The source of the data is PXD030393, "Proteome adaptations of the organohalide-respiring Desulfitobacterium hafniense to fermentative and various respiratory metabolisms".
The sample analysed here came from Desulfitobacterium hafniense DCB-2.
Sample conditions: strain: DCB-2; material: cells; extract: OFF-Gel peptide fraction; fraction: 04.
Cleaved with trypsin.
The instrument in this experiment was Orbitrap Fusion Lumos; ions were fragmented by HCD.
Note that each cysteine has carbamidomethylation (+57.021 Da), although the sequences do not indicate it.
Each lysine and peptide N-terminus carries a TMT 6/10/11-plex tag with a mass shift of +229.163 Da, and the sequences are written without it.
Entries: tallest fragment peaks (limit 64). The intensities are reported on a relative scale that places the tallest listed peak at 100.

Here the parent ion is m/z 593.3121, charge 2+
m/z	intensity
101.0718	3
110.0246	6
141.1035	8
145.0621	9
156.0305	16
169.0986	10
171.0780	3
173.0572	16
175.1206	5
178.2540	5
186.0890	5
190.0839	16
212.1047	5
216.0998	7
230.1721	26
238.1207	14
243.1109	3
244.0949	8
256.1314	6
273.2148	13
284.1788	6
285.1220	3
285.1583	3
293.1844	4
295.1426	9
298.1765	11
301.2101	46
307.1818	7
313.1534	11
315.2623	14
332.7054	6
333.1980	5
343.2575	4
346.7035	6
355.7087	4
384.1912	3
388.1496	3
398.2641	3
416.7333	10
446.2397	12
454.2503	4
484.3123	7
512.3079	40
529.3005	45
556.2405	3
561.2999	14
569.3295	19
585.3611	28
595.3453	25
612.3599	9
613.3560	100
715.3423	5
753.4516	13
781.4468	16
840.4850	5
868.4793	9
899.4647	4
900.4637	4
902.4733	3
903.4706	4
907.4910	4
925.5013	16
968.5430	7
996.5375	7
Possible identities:
1. APNTPASGANG	near certain
Modified residues: only the fixed ones
Elemental formula: C46[13C]4H81N14[15N]O18
Mass error: +9.1 ppm
Intensity explained: 67%
Bond coverage: 8 of 10
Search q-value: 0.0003
From protein: Protease 1 (P15636)
Position in protein: 287-297
Protein's organism: Achromobacter lyticus
Neutral mass: 1184.610 Da
Residues whose order the peaks leave open: P5-A6, N10-G11
Ion assignments:
internal-PA-CO 141.1035
internal-SG 145.0621
internal-PA 169.0986
y2-NH3 173.0572
internal-AN 186.0890
y2 190.0839
internal-PN 212.1047
internal-NT 216.0998
tag ion 230.1721
internal-PAS-H2O 238.1207
y3-H2O 243.1109
y3-NH3 244.0949
internal-PAS 256.1314
a1 273.2148
internal-PNT-H2O 295.1426
b1 301.2101
internal-PNT 313.1534
internal-NTPA 384.1912
y5-NH3 388.1496
b2 398.2641
a3 484.3123
b3 512.3079
y7-NH3 556.2405
a4 585.3611
b4-H2O 595.3453
b4 613.3560
a6 753.4516
b6 781.4468
a7 840.4850
b7 868.4793
b8-H2O 907.4910
b8 925.5013
a9 968.5430
b9 996.5375